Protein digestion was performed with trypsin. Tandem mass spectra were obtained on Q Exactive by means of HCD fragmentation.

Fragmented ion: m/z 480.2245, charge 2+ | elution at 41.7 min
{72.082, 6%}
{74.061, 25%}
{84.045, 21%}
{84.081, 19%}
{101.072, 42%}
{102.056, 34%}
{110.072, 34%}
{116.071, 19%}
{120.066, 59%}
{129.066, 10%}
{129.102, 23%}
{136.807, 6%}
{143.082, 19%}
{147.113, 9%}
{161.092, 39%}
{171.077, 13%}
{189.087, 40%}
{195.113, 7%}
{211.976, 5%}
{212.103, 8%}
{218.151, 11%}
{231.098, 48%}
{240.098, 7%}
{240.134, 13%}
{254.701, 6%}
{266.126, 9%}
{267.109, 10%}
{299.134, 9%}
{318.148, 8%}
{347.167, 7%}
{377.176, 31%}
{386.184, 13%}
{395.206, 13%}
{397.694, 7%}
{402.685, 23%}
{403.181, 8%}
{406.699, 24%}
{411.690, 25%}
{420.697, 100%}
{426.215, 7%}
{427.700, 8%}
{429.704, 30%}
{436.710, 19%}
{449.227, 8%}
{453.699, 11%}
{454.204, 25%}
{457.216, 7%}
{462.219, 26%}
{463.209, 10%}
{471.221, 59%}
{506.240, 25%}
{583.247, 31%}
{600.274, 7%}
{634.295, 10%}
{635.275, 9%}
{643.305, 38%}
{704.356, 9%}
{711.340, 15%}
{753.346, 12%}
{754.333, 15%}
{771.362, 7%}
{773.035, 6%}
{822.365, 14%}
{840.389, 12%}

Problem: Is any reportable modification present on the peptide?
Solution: None.

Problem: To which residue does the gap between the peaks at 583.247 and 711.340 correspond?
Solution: The distance between the peaks is 128.093, which fits the residue mass of lysine (K), 128.095.

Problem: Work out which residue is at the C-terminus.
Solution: T, that is, threonine.

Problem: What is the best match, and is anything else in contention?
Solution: STQHEKET [99%]

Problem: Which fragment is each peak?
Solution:
120.066,y1
506.240,y4
643.305,y5
771.362,y6
386.184,y6 2+
436.710,y7 2+
189.087,b2
454.204,b4
583.247,b5
711.340,b6
840.389,b7
420.697,b7 2+
102.056,y1-H2O
231.098,y2-H2O
753.346,y6-H2O
754.333,y6-NH3
377.176,y6-H2O 2+
427.700,y7-H2O 2+
171.077,b2-H2O
299.134,b3-H2O
347.167,b6-H2O 2+
822.365,b7-H2O
411.690,b7-H2O 2+
161.092,a2
471.221,parent-H2O 2+
266.126,QH internal
267.109,HE internal
395.206,HEK internal
74.061,Imm-T
84.045,Imm-E-H2O
84.081,Imm-K-NH3
101.072,Imm-Q
110.072,Imm-H

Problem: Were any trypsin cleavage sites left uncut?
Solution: 1, on the C-terminal side of K6.

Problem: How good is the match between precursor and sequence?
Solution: Calculated m/z: 480.2251; error: -1.2 ppm.

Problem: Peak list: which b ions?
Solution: b2, b4, b5, b6 and b7.

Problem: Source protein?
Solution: Plasma membrane ATPase 1 (PMA1, P05030), residues 911 to 918.